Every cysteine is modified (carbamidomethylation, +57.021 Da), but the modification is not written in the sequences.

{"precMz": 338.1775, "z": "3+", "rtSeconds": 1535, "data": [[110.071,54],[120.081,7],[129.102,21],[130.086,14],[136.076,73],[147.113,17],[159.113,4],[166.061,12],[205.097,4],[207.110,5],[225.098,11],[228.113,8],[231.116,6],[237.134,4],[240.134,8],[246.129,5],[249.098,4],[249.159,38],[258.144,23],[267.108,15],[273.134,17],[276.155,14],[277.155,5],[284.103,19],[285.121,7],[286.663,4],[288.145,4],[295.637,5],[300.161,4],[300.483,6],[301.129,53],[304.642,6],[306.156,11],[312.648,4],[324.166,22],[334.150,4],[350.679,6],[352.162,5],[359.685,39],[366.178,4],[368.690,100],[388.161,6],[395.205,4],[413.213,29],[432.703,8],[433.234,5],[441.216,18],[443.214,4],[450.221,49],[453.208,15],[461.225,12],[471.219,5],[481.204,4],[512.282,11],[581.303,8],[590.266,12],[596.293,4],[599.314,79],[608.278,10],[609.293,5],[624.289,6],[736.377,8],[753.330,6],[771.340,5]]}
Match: LYHSVHEK 99%
Mods: none
Calculated monoisotopic mass: 1011.5138 Da
Precursor mass error: -3.1 ppm
Matched intensity: 81%
Residues the ladder does not order: none
Annotated peaks: H immonium 110.071, y1-H2O+ 129.102, y1-NH3+ 130.086, Y immonium 136.076, y1+ 147.113, y3++ 207.110, internal HS 225.098, internal VH 237.134, y6+++ 246.129, internal HE-H2O 249.098, a2+ 249.159, y2-H2O+ 258.144, internal HE 267.108, internal YH-CO 273.134, y2+ 276.155, b2+ 277.155, y5++ 300.161, y7+++ 300.483, internal YH 301.129, internal HSV-H2O 306.156, internal HSV 324.166, y6-H2O++ 359.685, internal VHE 366.178, y6++ 368.690, internal YHS 388.161, y3-H2O+ 395.205, y3+ 413.213, y7-H2O++ 441.216, y7++ 450.221, internal SVHE 453.208, internal HSVH 461.225, y4+ 512.282, y5-H2O+ 581.303, y5+ 599.314, y6+ 736.377

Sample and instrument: The sample was obtained from Homo sapiens. For these spectra the fragmentation method was HCD.